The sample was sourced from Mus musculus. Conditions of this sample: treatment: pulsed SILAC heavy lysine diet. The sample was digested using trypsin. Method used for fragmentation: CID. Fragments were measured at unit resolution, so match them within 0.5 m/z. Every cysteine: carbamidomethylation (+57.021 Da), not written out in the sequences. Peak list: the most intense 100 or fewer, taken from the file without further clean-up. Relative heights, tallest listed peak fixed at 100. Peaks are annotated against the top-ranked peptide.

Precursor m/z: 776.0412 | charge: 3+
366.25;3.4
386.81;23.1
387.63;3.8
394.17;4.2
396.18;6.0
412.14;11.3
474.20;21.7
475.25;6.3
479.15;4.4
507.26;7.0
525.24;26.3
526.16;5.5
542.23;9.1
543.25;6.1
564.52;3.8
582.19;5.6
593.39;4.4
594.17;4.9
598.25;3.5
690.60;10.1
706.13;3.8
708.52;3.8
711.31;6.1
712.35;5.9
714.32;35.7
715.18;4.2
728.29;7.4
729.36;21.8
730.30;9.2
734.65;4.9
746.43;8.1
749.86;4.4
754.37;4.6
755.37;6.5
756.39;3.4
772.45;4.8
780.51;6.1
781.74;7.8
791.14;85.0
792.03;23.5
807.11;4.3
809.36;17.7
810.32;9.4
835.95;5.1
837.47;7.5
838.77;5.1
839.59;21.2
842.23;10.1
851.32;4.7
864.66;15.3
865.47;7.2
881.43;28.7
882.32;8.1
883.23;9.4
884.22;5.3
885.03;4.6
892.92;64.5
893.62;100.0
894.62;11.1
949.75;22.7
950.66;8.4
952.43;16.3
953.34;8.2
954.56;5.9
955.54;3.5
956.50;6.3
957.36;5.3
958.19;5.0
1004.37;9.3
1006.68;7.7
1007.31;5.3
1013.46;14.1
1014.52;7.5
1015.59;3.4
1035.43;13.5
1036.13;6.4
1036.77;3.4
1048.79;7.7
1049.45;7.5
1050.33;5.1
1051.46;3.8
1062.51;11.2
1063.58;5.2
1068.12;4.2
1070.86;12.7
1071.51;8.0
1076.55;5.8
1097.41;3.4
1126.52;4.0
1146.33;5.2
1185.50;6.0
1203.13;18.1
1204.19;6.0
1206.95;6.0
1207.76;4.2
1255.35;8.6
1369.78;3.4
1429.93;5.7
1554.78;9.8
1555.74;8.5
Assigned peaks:
474.20 y4
772.45 y7
386.81 y7++
1185.50 y12
593.39 y12++
791.14 y16++
864.66 y17++
892.92 y18++
949.75 y19++
1006.68 y20++
1035.43 y21++
690.60 y21+++
1070.86 y22++
714.32 y22+++
542.23 b6
746.43 b8
1013.46 b11
1554.78 b17
1076.55 b23++
754.37 y7-H2O
755.37 y7-NH3
412.14 b5-NH3
525.24 b6-NH3
728.29 b8-H2O
729.36 b8-NH3
842.23 b9-NH3
475.25 y4 isotope
526.16 b6-NH3 isotope
730.30 b8-NH3 isotope
756.39 y7-NH3 isotope
1555.74 b17 isotope
Sequences that fit:
1. GEAGNIGFP(ox)GPKGPSGDP(ox)GKP(ox)GER (about even)
2. GEAGNIGFPGP(ox)KGPSGDP(ox)GKP(ox)GER (less likely)
Localization is not certain.
Observed mass: 2325.102 Da